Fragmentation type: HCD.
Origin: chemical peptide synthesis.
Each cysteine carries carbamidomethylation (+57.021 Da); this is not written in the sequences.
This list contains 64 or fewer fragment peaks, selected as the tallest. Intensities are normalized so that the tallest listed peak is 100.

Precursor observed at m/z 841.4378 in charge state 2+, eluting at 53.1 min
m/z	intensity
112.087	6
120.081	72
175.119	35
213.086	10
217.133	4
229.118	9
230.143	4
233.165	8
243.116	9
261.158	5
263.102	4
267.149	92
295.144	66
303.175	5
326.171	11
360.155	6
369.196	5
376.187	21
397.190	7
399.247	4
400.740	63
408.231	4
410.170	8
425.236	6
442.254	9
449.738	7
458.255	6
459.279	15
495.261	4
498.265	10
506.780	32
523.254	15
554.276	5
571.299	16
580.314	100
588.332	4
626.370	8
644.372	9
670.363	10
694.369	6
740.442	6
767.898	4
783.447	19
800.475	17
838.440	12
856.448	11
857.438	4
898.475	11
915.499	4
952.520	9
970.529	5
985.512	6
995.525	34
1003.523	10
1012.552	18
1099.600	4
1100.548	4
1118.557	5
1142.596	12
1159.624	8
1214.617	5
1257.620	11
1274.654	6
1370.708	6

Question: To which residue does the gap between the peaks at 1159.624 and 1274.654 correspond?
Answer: Subtraction gives 115.030, which matches the residue mass of aspartate (D) (115.027).

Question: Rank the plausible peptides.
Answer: FFIDFPDLVEQRR
Probability correct: 99%

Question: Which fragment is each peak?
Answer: 112.087 imm(R-NH3), 120.081 imm(F), 175.119 y_1, 213.086 PD internal, 229.118 ID internal, 233.165 FI-CO internal, 261.158 FI internal, 263.102 DF internal, 267.149 a_2, 295.144 b_2, 326.171 PDL internal, 360.155 DFP internal, 376.187 FID internal, 400.740 y_6++, 408.231 b_3, 425.236 PDLV internal, 442.254 y_3-NH3, 449.738 y_7-NH3++, 458.255 y_7++, 459.279 y_3, 495.261 a_4, 498.265 y_8-NH3++, 506.780 y_8++, 523.254 b_4, 571.299 y_4-NH3, 580.314 y_9++, 670.363 y_5-NH3, 694.369 y_11++, 767.898 y_12++, 783.447 y_6-NH3, 800.475 y_6, 898.475 y_7-NH3, 915.499 y_7, 995.525 y_8-NH3, 1012.552 y_8, 1142.596 y_9-NH3, 1159.624 y_9, 1257.620 y_10-NH3, 1274.654 y_10, 1370.708 y_11-NH3

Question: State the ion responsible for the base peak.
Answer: The ion observed at m/z 580.314 is y_9++. It represents the last 9 residues (FPDLVEQRR), charge 2+.

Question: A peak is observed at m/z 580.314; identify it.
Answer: m/z 580.314 represents y_9++, namely the last 9 residues (FPDLVEQRR), charge 2+.